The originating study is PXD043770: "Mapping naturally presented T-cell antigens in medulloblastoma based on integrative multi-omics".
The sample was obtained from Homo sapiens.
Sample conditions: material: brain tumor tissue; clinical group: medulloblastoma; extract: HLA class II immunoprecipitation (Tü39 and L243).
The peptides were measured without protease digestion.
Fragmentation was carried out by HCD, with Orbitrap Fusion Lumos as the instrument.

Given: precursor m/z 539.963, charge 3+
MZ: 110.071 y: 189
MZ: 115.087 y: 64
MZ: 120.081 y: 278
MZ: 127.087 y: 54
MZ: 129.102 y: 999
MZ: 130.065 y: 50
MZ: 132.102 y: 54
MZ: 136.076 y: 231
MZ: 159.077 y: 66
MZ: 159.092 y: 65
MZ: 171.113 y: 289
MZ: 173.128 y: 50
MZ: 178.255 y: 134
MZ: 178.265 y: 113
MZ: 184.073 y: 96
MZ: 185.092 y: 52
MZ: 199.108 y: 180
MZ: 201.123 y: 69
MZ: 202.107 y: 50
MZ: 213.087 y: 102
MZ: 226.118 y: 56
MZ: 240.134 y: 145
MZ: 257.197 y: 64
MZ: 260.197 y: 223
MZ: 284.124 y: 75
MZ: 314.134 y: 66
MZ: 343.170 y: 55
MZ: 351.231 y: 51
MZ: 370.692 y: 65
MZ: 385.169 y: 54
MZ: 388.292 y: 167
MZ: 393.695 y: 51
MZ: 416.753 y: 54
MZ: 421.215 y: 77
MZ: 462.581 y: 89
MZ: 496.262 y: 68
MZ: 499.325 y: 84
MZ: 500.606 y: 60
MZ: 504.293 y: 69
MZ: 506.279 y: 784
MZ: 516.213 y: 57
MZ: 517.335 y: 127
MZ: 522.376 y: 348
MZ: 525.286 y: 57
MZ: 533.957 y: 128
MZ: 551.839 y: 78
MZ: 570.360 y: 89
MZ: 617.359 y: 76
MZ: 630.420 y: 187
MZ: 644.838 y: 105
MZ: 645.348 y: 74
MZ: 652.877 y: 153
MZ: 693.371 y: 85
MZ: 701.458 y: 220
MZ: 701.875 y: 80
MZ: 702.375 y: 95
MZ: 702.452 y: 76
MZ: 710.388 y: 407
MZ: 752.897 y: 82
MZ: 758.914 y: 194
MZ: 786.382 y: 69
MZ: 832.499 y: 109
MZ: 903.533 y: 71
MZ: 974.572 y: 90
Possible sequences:
  TPDAMKAAMALEKKL [high]
Calculated monoisotopic mass: 1616.8630 Da
Bonds covered: 14 of 14
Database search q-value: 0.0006
Taxon: Homo sapiens
Measured neutral mass: 1616.867 Da
Order taken from the database: none
Assigned peaks: y14^3 (506.279), y13^2 (710.388), a2 (171.113), y2 (260.197), y6 (701.458), y14^2 (758.914), y5 (630.420), b2 (199.108), y3 (388.292), y12^2 (652.877), p-H2O^3 (533.957), y4 (517.335), y7 (832.499), y13-NH3^2 M+1 (702.375), y9 (974.572), y4-H2O (499.325), y13-NH3^2 (701.875), y10^2 (551.839), y11^2 (617.359), PDA internal (284.124), y8 (903.533), b8 (786.382), b3 (314.134), b5 (516.213), b4 (385.169), y7^2 (416.753), y1 (132.102), y6^2 (351.231), b8^2 (393.695)